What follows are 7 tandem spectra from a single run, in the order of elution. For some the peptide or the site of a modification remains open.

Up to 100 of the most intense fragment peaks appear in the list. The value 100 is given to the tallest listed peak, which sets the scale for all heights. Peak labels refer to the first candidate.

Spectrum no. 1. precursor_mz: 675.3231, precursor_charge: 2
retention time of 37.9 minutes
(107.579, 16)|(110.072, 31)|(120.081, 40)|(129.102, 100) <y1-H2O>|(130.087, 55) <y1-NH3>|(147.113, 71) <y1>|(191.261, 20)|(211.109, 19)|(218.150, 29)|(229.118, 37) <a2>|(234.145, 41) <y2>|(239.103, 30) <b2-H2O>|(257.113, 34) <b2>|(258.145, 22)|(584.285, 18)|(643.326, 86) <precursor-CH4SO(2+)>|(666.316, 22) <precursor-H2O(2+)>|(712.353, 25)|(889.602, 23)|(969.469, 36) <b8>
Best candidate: [+26.0157]-ETEGLRQEM[+15.9949]SK
Conf.: 85%
Modifications: an acetaldehyde adduct on the N-terminus and oxidation on M9; Mass error: +1.8 ppm; Bonds covered: 4 of 10

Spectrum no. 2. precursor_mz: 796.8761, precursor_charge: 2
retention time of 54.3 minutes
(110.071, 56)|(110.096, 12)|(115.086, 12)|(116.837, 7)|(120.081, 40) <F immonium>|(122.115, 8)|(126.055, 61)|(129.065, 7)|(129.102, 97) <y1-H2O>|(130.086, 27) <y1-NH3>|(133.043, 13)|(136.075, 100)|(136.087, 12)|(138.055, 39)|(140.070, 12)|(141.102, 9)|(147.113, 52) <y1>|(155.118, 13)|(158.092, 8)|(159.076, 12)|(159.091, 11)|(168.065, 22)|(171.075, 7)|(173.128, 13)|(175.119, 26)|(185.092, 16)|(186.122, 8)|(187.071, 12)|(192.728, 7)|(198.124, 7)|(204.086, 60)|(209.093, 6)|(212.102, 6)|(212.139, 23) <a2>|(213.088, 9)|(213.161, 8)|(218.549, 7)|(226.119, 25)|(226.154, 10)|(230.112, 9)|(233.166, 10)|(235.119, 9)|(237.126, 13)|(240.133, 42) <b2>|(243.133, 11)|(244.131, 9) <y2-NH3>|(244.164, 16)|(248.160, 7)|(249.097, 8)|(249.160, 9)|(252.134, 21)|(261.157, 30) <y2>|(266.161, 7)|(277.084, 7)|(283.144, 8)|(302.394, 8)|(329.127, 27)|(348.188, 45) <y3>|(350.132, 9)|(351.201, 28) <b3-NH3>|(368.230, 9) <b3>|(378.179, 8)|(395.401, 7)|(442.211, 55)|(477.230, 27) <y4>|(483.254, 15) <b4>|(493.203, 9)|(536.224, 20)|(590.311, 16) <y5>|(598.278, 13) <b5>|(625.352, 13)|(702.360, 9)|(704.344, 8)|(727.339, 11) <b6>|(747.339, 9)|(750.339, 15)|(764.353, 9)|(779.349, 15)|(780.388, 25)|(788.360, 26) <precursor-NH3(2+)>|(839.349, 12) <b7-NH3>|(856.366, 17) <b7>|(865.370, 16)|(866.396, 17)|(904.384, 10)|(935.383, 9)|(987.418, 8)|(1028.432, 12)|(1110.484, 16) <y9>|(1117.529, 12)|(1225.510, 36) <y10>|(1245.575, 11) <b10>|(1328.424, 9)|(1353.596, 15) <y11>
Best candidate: [+26.0157]-VNKDDEEFIESNK
Conf.: 60%

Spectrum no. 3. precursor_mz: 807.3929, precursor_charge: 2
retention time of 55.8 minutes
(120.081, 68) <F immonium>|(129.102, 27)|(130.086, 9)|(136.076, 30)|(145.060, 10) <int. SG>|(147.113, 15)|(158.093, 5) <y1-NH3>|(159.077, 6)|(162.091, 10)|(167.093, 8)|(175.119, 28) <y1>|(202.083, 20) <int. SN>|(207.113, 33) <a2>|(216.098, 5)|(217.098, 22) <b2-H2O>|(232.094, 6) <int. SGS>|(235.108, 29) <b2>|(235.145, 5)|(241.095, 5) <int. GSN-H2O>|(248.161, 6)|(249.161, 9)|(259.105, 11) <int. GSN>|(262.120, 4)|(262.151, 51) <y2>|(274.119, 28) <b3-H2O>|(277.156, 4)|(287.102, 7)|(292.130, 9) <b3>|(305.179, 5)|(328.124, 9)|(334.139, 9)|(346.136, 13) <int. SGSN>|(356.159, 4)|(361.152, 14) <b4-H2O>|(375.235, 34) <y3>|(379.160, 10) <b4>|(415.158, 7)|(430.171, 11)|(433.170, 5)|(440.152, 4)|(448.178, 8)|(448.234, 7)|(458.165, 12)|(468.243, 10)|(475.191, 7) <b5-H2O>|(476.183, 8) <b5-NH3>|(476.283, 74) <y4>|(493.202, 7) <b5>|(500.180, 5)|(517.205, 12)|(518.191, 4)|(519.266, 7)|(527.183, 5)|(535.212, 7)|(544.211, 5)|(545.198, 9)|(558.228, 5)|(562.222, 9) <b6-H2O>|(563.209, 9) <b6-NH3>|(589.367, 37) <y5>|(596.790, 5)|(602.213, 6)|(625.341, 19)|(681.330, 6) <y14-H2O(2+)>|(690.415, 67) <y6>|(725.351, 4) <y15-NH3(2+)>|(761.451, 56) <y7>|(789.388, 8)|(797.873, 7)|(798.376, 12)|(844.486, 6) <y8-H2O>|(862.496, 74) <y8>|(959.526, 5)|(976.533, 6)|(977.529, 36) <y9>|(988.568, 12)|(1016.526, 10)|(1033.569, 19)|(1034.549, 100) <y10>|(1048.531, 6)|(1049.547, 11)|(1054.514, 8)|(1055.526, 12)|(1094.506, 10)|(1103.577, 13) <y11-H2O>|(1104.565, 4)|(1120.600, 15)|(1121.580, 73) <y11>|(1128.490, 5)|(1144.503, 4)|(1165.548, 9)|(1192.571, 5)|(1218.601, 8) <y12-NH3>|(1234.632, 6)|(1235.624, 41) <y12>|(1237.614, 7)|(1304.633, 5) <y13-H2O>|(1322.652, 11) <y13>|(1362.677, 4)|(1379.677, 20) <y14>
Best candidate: FSGSNSGN[+0.9840]TATLTISR
Conf.: 98%
Modifications: deamidation on N8; Mass error: +1.2 ppm; Bonds covered: 14 of 15

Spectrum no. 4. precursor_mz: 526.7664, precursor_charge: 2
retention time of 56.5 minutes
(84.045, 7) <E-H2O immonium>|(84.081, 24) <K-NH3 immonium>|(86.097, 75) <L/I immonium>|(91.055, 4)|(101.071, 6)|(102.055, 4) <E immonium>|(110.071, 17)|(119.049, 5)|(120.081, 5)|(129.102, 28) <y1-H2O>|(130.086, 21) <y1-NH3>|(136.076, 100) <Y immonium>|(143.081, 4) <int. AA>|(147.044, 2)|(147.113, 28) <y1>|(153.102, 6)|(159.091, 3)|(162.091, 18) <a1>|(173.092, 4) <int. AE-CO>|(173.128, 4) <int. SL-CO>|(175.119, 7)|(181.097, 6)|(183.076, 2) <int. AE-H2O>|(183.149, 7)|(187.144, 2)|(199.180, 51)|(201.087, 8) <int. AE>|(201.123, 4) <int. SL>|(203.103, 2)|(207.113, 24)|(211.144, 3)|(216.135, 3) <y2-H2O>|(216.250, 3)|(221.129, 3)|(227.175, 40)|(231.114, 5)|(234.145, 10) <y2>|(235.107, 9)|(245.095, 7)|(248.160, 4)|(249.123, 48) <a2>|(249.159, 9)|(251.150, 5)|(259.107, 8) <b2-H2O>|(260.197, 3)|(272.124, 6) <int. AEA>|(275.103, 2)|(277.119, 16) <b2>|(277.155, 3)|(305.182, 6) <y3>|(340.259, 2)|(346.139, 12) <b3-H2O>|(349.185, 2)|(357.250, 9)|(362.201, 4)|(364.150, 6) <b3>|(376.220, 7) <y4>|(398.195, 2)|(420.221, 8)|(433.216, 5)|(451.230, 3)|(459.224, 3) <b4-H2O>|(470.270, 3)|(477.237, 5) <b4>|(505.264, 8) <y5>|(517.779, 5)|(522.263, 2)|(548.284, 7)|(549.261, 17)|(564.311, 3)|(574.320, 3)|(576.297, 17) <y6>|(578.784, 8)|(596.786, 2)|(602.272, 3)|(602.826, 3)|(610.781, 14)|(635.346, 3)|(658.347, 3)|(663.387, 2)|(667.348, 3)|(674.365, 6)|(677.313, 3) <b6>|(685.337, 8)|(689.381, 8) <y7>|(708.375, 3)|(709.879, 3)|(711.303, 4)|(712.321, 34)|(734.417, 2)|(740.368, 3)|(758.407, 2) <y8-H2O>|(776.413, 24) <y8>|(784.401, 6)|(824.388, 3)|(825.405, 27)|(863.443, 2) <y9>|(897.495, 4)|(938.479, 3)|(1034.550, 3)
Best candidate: [+26.0157]-YSSLAEAASK
Conf.: 85%
Modifications: an acetaldehyde adduct on the N-terminus; Mass error: -0.3 ppm; Bonds covered: 9 of 9

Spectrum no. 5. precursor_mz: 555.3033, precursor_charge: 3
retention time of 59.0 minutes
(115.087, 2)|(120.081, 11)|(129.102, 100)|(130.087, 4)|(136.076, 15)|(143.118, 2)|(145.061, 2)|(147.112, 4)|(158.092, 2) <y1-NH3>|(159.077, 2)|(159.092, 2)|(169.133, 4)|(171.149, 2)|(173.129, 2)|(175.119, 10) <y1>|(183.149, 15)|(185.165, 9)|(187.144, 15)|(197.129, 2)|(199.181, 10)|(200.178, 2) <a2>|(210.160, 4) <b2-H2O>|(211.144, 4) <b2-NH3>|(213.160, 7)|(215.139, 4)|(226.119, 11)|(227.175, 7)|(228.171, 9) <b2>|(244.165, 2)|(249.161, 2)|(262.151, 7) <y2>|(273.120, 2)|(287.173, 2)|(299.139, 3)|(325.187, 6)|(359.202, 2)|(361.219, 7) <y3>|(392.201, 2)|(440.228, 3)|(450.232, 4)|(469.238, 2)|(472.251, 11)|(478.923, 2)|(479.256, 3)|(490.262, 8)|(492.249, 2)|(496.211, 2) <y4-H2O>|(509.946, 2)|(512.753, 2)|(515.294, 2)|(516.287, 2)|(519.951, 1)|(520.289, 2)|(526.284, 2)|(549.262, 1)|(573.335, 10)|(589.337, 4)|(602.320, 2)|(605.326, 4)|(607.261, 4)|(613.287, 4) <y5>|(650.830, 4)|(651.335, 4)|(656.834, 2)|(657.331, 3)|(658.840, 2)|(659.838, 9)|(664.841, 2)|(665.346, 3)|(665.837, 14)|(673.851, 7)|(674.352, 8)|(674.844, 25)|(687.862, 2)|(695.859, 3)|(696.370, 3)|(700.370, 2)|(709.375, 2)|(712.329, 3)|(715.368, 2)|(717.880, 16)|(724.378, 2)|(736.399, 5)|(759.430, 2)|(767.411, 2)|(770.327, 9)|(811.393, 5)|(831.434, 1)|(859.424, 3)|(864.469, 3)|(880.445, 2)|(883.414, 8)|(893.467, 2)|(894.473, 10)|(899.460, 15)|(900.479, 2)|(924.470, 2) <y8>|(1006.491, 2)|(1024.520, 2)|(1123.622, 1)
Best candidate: KVPQVSTPTLVEVSR, carrying an aluminium ion in place of three protons (+23.958 Da) at an undetermined site
Conf.: 40%

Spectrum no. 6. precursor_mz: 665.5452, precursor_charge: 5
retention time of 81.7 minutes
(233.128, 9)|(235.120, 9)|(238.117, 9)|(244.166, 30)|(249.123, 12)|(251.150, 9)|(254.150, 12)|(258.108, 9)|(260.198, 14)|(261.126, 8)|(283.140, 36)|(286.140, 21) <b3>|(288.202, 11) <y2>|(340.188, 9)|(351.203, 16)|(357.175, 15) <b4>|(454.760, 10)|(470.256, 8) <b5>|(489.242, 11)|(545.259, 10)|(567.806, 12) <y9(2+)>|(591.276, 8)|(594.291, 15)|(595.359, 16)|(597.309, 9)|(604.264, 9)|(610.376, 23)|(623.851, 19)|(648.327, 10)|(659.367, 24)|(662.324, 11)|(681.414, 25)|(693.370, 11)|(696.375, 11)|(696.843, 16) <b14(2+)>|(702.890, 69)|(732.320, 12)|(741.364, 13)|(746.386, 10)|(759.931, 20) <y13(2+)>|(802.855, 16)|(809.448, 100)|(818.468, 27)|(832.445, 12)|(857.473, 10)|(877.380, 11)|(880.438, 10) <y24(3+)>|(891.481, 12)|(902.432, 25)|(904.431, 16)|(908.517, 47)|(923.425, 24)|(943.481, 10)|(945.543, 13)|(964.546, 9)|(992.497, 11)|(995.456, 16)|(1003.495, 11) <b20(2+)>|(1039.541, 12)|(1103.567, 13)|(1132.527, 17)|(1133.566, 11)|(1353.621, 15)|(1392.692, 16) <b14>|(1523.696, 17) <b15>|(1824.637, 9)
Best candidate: VADALTNAVAHVDDMPNALSALSDLHAHK[+58.0055]LR
Conf.: 35%

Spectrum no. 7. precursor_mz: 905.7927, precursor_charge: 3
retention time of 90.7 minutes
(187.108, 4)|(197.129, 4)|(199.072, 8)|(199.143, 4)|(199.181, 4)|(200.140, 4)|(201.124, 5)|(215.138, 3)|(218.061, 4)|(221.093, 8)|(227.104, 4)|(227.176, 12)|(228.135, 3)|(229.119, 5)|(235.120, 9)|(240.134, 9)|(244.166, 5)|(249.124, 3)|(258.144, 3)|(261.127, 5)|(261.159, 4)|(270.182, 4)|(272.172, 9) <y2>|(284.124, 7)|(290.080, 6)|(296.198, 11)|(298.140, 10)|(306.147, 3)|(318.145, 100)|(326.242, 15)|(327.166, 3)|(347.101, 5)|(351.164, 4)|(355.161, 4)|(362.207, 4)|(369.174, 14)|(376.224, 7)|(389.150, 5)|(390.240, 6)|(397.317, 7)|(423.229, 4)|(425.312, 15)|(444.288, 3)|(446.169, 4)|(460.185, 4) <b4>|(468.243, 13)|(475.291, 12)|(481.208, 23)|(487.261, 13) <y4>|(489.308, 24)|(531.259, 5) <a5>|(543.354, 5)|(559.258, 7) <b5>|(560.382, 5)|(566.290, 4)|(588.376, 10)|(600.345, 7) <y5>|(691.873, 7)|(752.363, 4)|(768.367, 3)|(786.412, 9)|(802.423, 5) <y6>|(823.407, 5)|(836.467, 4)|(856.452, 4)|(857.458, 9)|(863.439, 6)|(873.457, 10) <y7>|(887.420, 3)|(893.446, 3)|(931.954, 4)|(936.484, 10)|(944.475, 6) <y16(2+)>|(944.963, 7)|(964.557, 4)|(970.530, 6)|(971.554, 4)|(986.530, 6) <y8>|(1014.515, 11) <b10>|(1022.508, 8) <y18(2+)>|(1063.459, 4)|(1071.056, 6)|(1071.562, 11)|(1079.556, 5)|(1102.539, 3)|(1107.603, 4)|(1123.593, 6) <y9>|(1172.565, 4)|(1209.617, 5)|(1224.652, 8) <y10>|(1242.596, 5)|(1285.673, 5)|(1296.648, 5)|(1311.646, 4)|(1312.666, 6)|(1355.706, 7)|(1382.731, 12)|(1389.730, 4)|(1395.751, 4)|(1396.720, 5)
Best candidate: LGC[+57.0215]EVLGVSVDSQFTHLAW[+15.9949]INTPR
Conf.: 35%

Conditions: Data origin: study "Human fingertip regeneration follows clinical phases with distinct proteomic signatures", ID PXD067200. The sample was prepared from Homo sapiens. Conditions of this sample: material: wound fluid; clinical group: fingertip amputation wound; treatment: silicone finger cap. The digesting enzyme was trypsin. The data come from Q Exactive HF.